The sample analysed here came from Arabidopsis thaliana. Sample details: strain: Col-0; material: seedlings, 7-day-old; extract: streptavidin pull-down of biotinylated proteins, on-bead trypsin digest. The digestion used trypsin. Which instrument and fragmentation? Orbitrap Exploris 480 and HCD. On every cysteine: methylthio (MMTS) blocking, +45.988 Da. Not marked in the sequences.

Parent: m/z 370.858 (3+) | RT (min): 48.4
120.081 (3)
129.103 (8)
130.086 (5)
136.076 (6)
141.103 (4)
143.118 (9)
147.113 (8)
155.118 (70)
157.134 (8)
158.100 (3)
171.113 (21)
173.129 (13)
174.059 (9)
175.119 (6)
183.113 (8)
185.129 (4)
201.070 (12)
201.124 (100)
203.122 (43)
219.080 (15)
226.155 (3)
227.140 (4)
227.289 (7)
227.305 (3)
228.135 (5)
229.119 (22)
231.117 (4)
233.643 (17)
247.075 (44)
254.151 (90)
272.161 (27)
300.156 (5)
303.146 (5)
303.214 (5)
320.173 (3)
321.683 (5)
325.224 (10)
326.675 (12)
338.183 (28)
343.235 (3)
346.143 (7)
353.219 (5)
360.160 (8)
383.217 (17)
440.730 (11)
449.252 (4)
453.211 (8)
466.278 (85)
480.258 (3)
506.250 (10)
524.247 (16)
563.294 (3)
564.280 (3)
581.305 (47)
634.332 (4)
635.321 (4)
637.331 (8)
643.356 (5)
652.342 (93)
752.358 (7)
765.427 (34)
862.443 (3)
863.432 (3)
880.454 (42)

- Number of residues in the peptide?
  Residue count: 9.

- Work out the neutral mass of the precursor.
  The neutral mass is 1109.552 Da, from (m/z − 1.00728) × 3.

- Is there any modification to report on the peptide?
  The answer is no.

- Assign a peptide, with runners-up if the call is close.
  #1 VMDLADYRK (firm, 99%)

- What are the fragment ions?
  201.124 [internal-DL-CO]; 652.342 [y5]; 466.278 [y3]; 581.305 [y4]; 247.075 [internal-MD]; 203.122 [a2]; 880.454 [y7]; 765.427 [y6]; 229.119 [internal-DL]; 233.643 [y3^2]; 383.217 [y6^2]; 219.080 [internal-MD-CO]; 326.675 [y5^2]; 440.730 [y7^2]; 506.250 [y8^2]; 147.113 [y1]; 360.160 [internal-MDL]; 129.103 [y1-H2O]; 157.134 [internal-LA-CO]; 346.143 [b3]; 136.076 [immonium Y]; 303.214 [y2]; 300.156 [internal-DLA]; 130.086 [y1-NH3]; 231.117 [b2]; 635.321 [y5-NH3]; 185.129 [internal-LA]; 634.332 [y5-H2O]; 449.252 [y3-NH3]; 564.280 [y4-NH3]; 320.173 [internal-YR]; 862.443 [y7-H2O]; 563.294 [y4-H2O]; 863.432 [y7-NH3]

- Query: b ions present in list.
  b2 and b3.

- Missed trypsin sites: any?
  Missed sites: 1, after R8.

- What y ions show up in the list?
  y1, y2, y3, y4, y5, y6, y7 and y8.